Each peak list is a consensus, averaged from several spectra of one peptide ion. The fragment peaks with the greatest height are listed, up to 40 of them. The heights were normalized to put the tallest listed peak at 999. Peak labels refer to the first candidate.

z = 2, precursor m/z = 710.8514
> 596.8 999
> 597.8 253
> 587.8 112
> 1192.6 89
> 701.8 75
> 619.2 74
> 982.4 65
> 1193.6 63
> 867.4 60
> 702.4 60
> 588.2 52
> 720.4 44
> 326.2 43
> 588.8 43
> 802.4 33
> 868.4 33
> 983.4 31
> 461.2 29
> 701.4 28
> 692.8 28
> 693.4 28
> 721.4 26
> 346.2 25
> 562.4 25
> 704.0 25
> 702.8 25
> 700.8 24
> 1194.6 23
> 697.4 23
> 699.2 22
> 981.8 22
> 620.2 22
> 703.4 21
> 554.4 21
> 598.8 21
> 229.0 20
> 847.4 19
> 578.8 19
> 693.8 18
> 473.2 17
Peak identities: {"596.8": "y11++", "587.8": "y11-H2O++", "1192.6": "y11", "619.2": "y6", "982.4": "y9", "1193.6": "y11 13C", "867.4": "y8", "720.4": "y7", "326.2": "b3", "802.4": "b7", "868.4": "y8 13C", "983.4": "y9 13C", "461.2": "y4", "701.4": "b6", "721.4": "y7 13C", "346.2": "y3", "562.4": "y5", "620.2": "y6 13C", "554.4": "b5"}
Possible identities:
1. VEPLDFTGTDAQK, very high
Calculated mass: 1419.6882 Da
Share of listed intensity explained: 68%
Backbone bonds with an ion: 9 of 12

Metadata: The sample was taken from Danio rerio. Method used for fragmentation: CID. Fragment tolerance: 0.5 m/z.